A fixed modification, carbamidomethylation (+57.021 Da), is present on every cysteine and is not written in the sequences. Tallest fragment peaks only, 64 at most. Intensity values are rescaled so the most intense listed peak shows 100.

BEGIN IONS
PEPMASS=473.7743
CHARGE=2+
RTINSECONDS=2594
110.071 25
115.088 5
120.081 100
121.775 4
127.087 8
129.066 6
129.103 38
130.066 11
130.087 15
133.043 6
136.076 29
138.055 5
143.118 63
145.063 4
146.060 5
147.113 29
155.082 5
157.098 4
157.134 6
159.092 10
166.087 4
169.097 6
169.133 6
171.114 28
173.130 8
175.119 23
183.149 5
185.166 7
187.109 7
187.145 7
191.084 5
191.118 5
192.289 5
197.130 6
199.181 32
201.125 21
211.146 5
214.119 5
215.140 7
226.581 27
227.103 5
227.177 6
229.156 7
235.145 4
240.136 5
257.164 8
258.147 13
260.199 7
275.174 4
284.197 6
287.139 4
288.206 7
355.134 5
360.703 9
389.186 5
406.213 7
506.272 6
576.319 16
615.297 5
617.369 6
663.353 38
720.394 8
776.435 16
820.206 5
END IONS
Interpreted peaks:
147.113,y1 +K
275.174,y2 +Q
406.213,y3 +M
576.319,y5 +GL
663.353,y6 +S
776.435,y7 +L
171.114,b2 +GL
284.197,b3 +L
129.103,y1-H2O
130.087,y1-NH3
257.164,y2-H2O
258.147,y2-NH3
389.186,y3-NH3
143.118,a2
Leading candidate: GLLSGLMQK (very high, 99%)
Formula: C41H75N11O12S; Matched intensity: 36%; Backbone bonds with an ion: 6 of 8; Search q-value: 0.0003; Residues the ladder does not order: G1-L2, G5-L6

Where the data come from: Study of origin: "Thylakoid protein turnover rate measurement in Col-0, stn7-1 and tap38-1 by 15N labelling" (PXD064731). The material is from Arabidopsis thaliana. The study asks how state transitions affect thylakoid protein turnover in Arabidopsis. In vivo 15N labelling was used to measure turnover rates in wild type Col-0 and in stn7-1 and tap38-1 knockout mutants, which are locked in State I and State II respectively. Only two wild-type runs, at labelling time points T0 and T1, are present here. Digested with trypsin. Precursors were fragmented using HCD; instrument: Orbitrap Exploris 240.